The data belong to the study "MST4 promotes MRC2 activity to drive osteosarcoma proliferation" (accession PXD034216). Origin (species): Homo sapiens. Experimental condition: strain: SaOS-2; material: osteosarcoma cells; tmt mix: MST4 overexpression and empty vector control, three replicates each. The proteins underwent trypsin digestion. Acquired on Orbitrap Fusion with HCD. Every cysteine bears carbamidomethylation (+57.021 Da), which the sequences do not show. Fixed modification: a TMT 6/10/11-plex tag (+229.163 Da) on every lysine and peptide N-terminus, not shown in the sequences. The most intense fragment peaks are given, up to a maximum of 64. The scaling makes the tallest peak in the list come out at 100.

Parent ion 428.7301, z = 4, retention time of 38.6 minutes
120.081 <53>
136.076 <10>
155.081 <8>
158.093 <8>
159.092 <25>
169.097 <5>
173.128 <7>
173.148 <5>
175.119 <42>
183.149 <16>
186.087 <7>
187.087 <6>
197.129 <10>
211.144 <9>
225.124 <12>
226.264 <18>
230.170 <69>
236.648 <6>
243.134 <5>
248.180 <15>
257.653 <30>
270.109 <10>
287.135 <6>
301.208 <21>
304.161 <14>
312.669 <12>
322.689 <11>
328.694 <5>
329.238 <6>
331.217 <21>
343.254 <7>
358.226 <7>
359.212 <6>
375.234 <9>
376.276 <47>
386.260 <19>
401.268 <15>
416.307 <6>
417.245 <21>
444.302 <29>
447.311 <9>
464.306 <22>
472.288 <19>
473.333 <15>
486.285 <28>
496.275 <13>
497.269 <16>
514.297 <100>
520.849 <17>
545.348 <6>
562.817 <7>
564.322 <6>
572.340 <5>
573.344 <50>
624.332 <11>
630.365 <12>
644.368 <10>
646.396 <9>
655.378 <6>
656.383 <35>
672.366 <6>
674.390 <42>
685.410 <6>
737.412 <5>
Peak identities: 175.119 (y1 +R); 375.234 (y3 +SL); 472.288 (y4 +P); 236.648 (y4 2+); 359.212 (b1 +E); 496.275 (b2 +H); 624.332 (b3 +Q); 312.669 (b3 2+); 737.412 (b4 +I); 158.093 (y1-NH3); 331.217 (a1); 270.109 (int. PGD); 120.081 (imm F); 230.170 (whole tag)
Possible sequences: {"EHQISPGDFPSLR": "99%"}
Modifications: only the fixed ones
Elemental formula: C73[13C]4H119N20[15N]O23
Monoisotopic mass: 1710.8892 Da
Precursor mass error: +1.2 ppm
Cleavages seen: 7 of 12
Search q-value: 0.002
From protein: EH domain-containing protein 1 (EHD1, Q9H4M9)
Species: Homo sapiens
Neutral mass: 1710.891 Da